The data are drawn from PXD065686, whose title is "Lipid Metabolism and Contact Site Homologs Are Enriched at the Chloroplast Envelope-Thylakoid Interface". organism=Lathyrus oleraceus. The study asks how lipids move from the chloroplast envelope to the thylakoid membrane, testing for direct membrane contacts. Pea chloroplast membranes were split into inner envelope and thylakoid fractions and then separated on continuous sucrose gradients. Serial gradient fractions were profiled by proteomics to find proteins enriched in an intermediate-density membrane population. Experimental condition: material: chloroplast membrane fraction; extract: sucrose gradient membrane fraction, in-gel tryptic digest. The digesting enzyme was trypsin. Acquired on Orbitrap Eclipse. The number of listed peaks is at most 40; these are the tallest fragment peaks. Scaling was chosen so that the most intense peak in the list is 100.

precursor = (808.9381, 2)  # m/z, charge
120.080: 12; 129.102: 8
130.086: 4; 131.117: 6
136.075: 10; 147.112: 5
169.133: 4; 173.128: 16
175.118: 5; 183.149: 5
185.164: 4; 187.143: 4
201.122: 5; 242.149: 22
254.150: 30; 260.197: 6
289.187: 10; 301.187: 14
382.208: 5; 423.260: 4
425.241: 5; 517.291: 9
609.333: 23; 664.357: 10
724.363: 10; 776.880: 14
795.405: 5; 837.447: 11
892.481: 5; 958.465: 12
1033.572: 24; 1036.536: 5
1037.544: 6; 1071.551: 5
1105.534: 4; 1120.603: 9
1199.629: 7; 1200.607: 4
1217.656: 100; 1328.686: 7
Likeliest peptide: GTLQPSPVLDWYLK
Confidence: 0.99
Calculated monoisotopic mass: 1615.8610 Da
Share of listed intensity explained: 67%
Bonds covered: 9 of 13
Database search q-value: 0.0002
Taxon: Pisum sativum
Observed mass: 1615.862 Da
Explained peaks:
1217.656  y10+
254.150  b3-H2O+
1033.572  y8+
609.333  y4+
242.149  internal LQ
837.447  y6+
136.075  immonium Y
664.357  y11-H2O++
724.363  y5+
1120.603  y9+
517.291  y8++
129.102  y1-H2O+
1328.686  y11-NH3+
260.197  y2+
382.208  b4-H2O+
147.112  y1+
425.241  internal PVLD
423.260  y3+
130.086  y1-NH3+